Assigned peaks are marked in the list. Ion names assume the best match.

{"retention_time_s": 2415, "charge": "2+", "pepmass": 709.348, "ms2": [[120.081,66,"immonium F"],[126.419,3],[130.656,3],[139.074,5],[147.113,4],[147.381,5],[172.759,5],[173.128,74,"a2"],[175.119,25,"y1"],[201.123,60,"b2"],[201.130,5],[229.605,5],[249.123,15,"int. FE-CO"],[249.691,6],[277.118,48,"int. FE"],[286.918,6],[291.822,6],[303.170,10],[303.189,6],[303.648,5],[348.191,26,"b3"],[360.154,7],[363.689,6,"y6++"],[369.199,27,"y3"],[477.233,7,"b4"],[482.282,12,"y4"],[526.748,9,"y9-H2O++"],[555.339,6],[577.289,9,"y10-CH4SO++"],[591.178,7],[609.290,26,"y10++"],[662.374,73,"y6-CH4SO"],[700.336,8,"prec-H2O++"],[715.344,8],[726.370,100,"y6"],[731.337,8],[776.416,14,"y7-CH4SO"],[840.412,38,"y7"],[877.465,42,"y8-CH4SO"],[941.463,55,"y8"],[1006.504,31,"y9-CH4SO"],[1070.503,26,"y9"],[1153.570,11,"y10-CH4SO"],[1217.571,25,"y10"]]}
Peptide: SLFETNPM(ox)LGHR (almost certain)
Chemical formula: C61H96N18O19S | Explained intensity: 88% | Bond coverage: 8 of 11 | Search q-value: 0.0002 | Source protein: Pyruvate, phosphate dikinase (THSYN_04510, A0A2K8U4G1) | Neutral mass: 1416.681 Da | Residues the ladder does not order: S1-L2, P7-M8, G10-H11

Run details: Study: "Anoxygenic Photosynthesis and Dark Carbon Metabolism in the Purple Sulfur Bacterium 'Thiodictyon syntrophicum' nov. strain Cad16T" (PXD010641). The sample is from Candidatus Thiodictyon syntrophicum str. Cad16. Sample conditions: strain: Cad16T; genome: GCA_002813775.1; material: cells from in situ dialysis bag culture; medium: autotrophic Pfennig's medium II; setting: Lake Cadagno chemocline, in situ. The proteins were cleaved with trypsin. Mass spectrometer Q Exactive, fragmentation HCD.